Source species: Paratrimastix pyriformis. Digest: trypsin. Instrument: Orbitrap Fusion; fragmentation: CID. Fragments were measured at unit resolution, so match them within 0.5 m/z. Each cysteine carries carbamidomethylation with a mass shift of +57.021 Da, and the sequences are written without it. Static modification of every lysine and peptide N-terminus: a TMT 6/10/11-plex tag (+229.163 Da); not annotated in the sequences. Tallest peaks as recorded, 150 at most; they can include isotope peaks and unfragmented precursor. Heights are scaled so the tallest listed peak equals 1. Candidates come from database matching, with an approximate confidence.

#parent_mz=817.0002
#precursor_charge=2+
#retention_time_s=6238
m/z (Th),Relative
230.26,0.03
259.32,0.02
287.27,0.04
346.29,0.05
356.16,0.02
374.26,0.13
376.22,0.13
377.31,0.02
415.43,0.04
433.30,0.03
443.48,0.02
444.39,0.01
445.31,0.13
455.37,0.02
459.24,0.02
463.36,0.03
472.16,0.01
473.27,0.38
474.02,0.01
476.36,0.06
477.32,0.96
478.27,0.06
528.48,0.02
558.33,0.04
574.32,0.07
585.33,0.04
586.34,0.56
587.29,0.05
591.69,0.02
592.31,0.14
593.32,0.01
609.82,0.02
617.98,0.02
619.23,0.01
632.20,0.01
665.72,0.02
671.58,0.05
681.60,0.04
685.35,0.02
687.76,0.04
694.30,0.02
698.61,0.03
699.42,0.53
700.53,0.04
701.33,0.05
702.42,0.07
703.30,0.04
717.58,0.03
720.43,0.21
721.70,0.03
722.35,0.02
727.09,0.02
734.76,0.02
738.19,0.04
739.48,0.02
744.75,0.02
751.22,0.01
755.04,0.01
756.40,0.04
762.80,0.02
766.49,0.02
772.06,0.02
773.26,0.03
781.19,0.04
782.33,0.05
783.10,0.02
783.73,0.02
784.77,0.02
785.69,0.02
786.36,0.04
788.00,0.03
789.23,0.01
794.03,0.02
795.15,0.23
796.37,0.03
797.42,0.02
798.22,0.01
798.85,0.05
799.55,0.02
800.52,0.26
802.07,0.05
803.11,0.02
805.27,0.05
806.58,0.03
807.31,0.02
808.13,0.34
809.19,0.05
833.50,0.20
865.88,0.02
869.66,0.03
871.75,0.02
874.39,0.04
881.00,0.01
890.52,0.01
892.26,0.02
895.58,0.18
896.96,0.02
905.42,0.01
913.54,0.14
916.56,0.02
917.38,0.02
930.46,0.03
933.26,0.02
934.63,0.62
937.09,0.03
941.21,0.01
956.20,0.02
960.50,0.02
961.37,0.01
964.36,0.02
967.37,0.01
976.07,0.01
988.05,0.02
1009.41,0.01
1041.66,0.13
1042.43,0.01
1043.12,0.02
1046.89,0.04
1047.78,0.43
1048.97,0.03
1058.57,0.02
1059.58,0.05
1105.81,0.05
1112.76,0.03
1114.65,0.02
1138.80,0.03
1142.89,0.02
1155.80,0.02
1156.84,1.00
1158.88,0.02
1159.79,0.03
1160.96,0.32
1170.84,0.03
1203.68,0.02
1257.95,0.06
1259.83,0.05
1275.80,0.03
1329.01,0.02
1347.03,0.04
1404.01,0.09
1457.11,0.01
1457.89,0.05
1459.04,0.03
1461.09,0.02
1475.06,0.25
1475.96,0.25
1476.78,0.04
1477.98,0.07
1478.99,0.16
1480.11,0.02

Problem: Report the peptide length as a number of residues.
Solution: 11 residues long.

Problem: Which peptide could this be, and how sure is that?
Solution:
  GSVIITLQDTK, 0.99

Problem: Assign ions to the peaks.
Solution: y1 at 376.22 | y2 at 477.32 | y3 at 592.31 | y4 at 720.43 | y5 at 833.50 | y6 at 934.63 | y7 at 1047.78 | y8 at 1160.96 | y9 at 1259.83 | b1 at 287.27 | b2 at 374.26 | b3 at 473.27 | b4 at 586.34 | b5 at 699.42 | b6 at 800.52 | b7 at 913.54 | b8 at 1041.66 | b9 at 1156.84 | y3-H2O at 574.32 | y4-H2O at 702.42 | b2-H2O at 356.16 | b3-H2O at 455.37 | b7-H2O at 895.58 | a2 at 346.29 | a3 at 445.31 | a4 at 558.33 | p-H2O^2 at 808.13 | y1+i at 377.31 | y2+i at 478.27 | b4+i at 587.29 | y3+i at 593.32 | b5+i at 700.53 | y7+i at 1048.97

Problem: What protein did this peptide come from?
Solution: Uncharacterized protein (PAPYR_8391, A0ABQ8UEX9), residues 18 to 28.